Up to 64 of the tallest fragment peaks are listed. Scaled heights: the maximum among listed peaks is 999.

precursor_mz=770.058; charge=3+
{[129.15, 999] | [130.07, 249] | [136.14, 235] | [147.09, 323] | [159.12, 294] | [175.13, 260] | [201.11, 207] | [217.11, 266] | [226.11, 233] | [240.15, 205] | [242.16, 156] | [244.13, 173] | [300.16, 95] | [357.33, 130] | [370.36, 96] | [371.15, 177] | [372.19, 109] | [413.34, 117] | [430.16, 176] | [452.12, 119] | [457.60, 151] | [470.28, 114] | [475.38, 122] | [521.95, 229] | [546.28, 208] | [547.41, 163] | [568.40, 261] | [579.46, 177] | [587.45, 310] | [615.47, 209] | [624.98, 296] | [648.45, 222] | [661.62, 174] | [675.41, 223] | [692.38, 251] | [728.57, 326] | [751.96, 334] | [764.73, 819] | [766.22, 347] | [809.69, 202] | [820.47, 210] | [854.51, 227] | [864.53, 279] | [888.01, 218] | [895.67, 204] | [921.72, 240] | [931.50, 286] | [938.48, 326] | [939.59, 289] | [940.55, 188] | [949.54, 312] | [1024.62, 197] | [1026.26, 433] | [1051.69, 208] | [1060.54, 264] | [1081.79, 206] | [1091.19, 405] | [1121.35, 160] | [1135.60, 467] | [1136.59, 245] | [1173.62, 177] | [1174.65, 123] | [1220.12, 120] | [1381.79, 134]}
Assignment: KEGDKSQSAEIWEKLNFGNK (99%)
Intensity explained: 42%; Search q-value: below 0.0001; Protein match: Arginine/serine-rich coiled-coil protein 2 (Rsrc2, A2RTL5); Measured neutral mass: 2307.152 Da
Ion assignments: 129.15 [y1-H2O+], 1135.60 [y9+], 1026.26 [y18++], 147.09 [y1+], 949.54 [y8+], 587.45 [b11++], 624.98 [y10++], 159.12 [imm. W], 1060.54 [b10+], 568.40 [y9++], 692.38 [y6+], 1136.59 [y9+ isotope], 521.95 [b10-H2O++], 675.41 [y6-NH3+], 820.47 [y7+], 1081.79 [b19++ or y19-H2O++], 240.15 [b2-H2O+], 1024.62 [b18++], 1173.62 [b11+], 430.16 [b4+], 244.13 [y2-NH3+], 1174.65 [b11+ isotope], 475.38 [y8++], 300.16 [y3-H2O+]

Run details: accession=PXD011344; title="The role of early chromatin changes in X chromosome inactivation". In terms of species, the sample is from Mus musculus. Conditions of this sample: strain: TX1072 female embryonic stem cell line or derived clone; material: embryonic stem cell nuclear extract; extract: anti-FLAG immunoprecipitation, on-bead digest. Protease for the digest: trypsin. Peptides were fragmented with HCD and the spectra were recorded on Orbitrap Fusion. MS2 resolution: low (0.5 m/z tolerance).